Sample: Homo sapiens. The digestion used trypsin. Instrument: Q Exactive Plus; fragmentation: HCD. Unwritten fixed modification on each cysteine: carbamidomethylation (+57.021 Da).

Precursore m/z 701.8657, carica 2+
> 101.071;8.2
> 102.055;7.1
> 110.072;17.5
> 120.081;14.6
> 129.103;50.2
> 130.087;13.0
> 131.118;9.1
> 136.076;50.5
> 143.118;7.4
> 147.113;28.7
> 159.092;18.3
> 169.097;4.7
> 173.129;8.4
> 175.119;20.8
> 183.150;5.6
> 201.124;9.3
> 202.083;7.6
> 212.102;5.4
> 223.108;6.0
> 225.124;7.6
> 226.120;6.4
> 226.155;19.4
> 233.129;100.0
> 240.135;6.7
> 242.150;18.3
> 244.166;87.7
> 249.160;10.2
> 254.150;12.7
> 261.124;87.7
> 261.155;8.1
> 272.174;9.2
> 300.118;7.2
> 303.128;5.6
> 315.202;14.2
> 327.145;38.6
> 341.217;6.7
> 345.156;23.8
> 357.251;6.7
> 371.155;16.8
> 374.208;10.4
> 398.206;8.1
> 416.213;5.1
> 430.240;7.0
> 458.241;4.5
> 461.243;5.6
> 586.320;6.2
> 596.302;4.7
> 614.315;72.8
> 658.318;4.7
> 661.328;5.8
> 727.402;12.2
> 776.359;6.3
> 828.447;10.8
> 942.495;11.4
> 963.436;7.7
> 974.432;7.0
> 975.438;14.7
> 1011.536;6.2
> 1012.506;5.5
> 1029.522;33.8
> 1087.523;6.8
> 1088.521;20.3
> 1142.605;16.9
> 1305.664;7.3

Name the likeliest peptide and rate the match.
PYISNTLPSDAPK (prob. 99%)

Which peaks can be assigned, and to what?
y1 = 147.11, y2 = 244.17, y3 = 315.20, y6 = 614.32, y7 = 727.40, y8 = 828.45, y9 = 942.50, y10 = 1029.52, y11 = 1142.61, y12 = 1305.66, b2 = 261.12, b3 = 374.21, b4 = 461.24, b10 = 1088.52, y1-H2O = 129.10, y1-NH3 = 130.09, y2-H2O = 226.16, y6-H2O = 596.30, b6-H2O = 658.32, a2 = 233.13, AP internal = 169.10, IS-CO internal = 173.13, IS internal = 201.12, SN internal = 202.08, PSD internal = 300.12, SNT internal = 303.13, PSDA internal = 371.16, ISNT internal = 416.21, imm(Y) = 136.08

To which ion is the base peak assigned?
m/z 233.129 is identified as a2, representing the first 2 residues (PY), charge 1+, minus CO.

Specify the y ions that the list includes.
y1, y2, y3, y6, y7, y8, y9, y10, y11 and y12.

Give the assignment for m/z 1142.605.
m/z 1142.605 represents y11, namely the last 11 residues (ISNTLPSDAPK), charge 1+.

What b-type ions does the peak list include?
b2, b3, b4 and b10.